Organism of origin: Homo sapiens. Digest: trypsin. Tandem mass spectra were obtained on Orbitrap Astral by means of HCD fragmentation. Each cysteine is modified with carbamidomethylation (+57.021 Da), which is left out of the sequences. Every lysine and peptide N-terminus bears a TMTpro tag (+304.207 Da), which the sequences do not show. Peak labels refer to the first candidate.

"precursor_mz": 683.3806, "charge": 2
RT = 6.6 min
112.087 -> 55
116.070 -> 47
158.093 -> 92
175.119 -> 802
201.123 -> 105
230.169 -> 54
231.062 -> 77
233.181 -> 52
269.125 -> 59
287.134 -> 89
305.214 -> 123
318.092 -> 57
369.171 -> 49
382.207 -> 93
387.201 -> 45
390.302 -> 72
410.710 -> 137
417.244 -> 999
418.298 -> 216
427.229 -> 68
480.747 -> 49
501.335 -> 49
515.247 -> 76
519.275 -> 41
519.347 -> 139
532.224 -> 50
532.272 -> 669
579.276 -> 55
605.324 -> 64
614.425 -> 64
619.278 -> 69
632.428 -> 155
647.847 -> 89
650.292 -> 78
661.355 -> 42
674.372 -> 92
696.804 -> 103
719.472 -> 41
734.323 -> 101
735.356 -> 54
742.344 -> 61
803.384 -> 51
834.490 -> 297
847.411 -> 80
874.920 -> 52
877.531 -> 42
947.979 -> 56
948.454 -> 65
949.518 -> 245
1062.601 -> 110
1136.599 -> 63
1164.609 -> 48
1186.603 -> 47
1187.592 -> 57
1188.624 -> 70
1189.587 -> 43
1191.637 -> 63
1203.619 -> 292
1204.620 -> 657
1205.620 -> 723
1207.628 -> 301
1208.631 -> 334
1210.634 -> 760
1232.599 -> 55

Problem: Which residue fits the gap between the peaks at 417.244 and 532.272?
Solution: With a residue mass of 115.027, aspartate (D) matches the gap of 115.028.

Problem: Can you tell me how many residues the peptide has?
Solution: 9 residues in total.

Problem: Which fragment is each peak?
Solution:
m/z 175.119: y1+
m/z 417.244: y3+
m/z 532.272: y4+
m/z 948.454: y8+
m/z 418.298: b1+
m/z 834.490: b5+
m/z 949.518: b6+
m/z 1062.601: b7+
m/z 1191.637: b8+
m/z 158.093: y1-NH3+
m/z 287.134: y2-NH3+
m/z 515.247: y4-NH3+
m/z 390.302: a1+
m/z 519.347: a2+
m/z 674.372: parent-H2O++
m/z 201.123: int. SL
m/z 112.087: imm. R-NH3
m/z 305.214: intact tag

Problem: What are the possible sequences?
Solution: LESLSDLER (confidence 98%)

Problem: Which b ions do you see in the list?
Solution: b1, b5, b6, b7 and b8.

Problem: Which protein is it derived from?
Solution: Lysine-specific demethylase 5B (KDM5B, Q9UGL1), residues 1122 to 1130.

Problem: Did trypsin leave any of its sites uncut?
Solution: None present.

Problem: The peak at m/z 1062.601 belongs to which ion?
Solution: The peak at m/z 1062.601 is the ion b7+, which here means the first 7 residues (LESLSDL), charge 1+.